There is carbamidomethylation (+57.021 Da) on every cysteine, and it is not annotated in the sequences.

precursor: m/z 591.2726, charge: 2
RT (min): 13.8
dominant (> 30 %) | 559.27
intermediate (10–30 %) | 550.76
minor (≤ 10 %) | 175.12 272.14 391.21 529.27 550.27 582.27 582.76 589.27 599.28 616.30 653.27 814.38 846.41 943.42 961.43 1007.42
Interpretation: RDFM[+15.9949]SPQER
Confidence in the match: secure
Not ruled out: n/a
Modified residues: oxidation on M4
Elemental formula: C48H76N16O17S
Calculated mass: 1180.5295 Da
Backbone bonds with an ion: 4 of 8
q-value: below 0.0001
Taxon: Pisum sativum
Order taken from the database: R1-D2, F3-M4, P6-E8
Fragment matches:
175.12 y1
529.27 y4
616.30 y5
272.14 b2
653.27 b5
1007.42 b8
599.28 y5-NH3
846.41 y7-CH4SO
961.43 y8-CH4SO
589.27 b5-CH4SO
814.38 b7-CH4SO
943.42 b8-CH4SO
391.21 a3
559.27 parent-CH4SO²⁺
582.27 parent-H2O²⁺
582.76 parent-NH3²⁺

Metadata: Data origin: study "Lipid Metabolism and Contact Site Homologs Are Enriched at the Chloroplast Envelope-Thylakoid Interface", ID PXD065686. Organism: Lathyrus oleraceus. Sample conditions: material: chloroplast membrane fraction; extract: sucrose gradient membrane fraction, in-gel tryptic digest. The digest was prepared with trypsin. Acquisition instrument: Orbitrap Eclipse.